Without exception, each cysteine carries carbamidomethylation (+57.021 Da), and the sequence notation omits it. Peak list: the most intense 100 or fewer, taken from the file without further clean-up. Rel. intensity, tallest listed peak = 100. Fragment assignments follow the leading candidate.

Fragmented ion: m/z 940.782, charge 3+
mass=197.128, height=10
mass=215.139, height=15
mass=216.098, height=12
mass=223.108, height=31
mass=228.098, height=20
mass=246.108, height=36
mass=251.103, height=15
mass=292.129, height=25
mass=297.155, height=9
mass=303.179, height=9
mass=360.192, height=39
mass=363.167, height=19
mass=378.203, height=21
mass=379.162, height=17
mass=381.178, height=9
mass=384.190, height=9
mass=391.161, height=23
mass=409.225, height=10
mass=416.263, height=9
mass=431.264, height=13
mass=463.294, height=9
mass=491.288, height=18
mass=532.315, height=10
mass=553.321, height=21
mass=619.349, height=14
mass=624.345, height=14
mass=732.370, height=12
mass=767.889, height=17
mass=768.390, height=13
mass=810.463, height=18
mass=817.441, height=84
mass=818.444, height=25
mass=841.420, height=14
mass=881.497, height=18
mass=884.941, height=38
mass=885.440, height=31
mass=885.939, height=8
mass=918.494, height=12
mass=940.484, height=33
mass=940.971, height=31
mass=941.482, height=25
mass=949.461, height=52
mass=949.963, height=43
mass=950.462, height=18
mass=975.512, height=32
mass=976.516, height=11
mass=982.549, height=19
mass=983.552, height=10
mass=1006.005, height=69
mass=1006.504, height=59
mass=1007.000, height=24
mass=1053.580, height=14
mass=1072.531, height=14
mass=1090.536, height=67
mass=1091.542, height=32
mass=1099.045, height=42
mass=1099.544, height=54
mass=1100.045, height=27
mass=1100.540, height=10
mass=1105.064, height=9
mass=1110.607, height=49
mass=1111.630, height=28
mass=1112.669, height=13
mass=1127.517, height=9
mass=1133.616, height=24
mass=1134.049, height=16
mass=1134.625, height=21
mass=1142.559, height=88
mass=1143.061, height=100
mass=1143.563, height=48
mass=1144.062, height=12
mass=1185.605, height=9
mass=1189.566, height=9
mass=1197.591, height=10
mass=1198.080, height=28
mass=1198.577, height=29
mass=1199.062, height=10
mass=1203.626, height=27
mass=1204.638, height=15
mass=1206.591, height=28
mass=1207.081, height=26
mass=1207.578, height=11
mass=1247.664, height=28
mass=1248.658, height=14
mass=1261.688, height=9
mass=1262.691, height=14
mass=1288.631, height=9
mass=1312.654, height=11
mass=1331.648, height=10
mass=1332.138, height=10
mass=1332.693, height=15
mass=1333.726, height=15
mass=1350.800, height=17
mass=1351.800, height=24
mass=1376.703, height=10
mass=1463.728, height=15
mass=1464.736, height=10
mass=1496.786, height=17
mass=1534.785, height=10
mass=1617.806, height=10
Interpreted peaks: 216.098 is internal QS, 223.108 is internal SY-CO, 228.098 is b3-H2O, 246.108 is b3, 251.103 is internal SY, 292.129 is internal YQ, 303.179 is y2, 379.162 is internal SYQ, 391.161 is b4-H2O, 416.263 is y3, 553.321 is y4, 624.345 is y12²⁺, 732.370 is y14²⁺, 767.889 is y15²⁺, 768.390 is y15²⁺ 13C, 810.463 is y7, 841.420 is y16²⁺, 881.497 is y8, 884.941 is y17²⁺, 885.440 is y17²⁺ 13C, 885.939 is y17²⁺ 13C2, 949.461 is y18²⁺, 949.963 is y18²⁺ 13C, 950.462 is y18²⁺ 13C2, 982.549 is y9, 983.552 is y9 13C, 1006.005 is y19²⁺, 1006.504 is y19²⁺ 13C, 1007.000 is y19²⁺ 13C2, 1053.580 is y10, 1090.536 is y20-NH3²⁺, 1099.045 is y20²⁺, 1099.544 is y20²⁺ 13C, 1100.045 is y20²⁺ 13C2, 1100.540 is y20²⁺ 13C3, 1110.607 is y11, 1134.049 is y21-NH3²⁺, 1142.559 is y21²⁺, 1143.061 is y21²⁺ 13C, 1143.563 is y21²⁺ 13C2, 1144.062 is y21²⁺ 13C3, 1197.591 is y22-H2O²⁺, 1198.080 is y22-NH3²⁺, 1198.577 is y22-NH3²⁺ 13C, 1206.591 is y22²⁺, 1247.664 is y12, 1248.658 is y12 13C, 1331.648 is y24²⁺, 1332.138 is y24²⁺ 13C, 1376.703 is y13, 1463.728 is y14, 1464.736 is y14 13C, 1534.785 is y15
Peptide matches: {"SASYQSWLESFASEHGATAGTVHLQR": 0.99}
PTMs: none
Monoisotopic mass: 2819.3263 Da
Intensity explained: 62%
Protein's organism: Myxococcus xanthus
Observed mass: 2819.324 Da

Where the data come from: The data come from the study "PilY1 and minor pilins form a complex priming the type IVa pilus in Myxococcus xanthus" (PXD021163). The sample comes from Myxococcus xanthus DK 1622. Experimental condition: strain: DK1622 derivative. Digestion of the proteins employed trypsin. Data were collected on Q Exactive.